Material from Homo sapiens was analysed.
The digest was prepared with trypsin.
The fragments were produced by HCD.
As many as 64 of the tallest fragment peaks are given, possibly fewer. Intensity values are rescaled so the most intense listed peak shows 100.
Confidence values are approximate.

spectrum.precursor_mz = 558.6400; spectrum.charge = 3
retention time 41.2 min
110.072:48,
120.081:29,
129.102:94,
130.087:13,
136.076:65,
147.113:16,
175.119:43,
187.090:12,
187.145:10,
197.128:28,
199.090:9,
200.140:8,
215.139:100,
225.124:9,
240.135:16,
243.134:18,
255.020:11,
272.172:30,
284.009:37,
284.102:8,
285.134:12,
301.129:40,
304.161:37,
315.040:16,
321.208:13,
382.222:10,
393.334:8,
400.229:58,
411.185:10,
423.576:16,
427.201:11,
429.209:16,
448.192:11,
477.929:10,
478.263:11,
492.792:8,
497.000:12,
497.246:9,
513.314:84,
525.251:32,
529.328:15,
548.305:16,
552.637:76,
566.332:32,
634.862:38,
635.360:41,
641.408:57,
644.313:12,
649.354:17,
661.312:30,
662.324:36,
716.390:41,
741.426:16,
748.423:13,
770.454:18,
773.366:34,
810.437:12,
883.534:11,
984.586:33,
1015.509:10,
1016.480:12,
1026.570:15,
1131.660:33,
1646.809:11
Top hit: EIYHFTLEKIQPR
ID confidence: firm, 99%
Modified residues: none | Chemical formula: C78H120N20O21 | Calculated mass: 1672.8937 Da | Precursor error: +2.7 ppm | Explained intensity: 63% | Protein: COP9 signalosome complex subunit 4 (COPS4, Q9BT78) | Location: 83-95 | Species: Homo sapiens | Neutral mass: 1672.898 Da | Order not fixed by the main ion series: E1-I2
Fragment annotation:
215.139 a2
513.314 y4
552.637 precursor-H2O^3
136.076 imm. Y
400.229 y3
641.408 y5
110.072 imm. H
175.119 y1
635.360 y10^2 iso1
716.390 y11^2
301.129 int. YH
634.862 y10^2
773.366 b6-H2O
1131.660 y9
984.586 y8
566.332 y9^2
525.251 b4-H2O
272.172 y2
120.081 imm. F
770.454 y6
243.134 b2
423.576 y10^3
321.208 y5^2
285.134 int. HF
478.263 y11^3 iso1
883.534 y7
477.929 y11^3
382.222 y3-H2O
225.124 b2-H2O
492.792 y8^2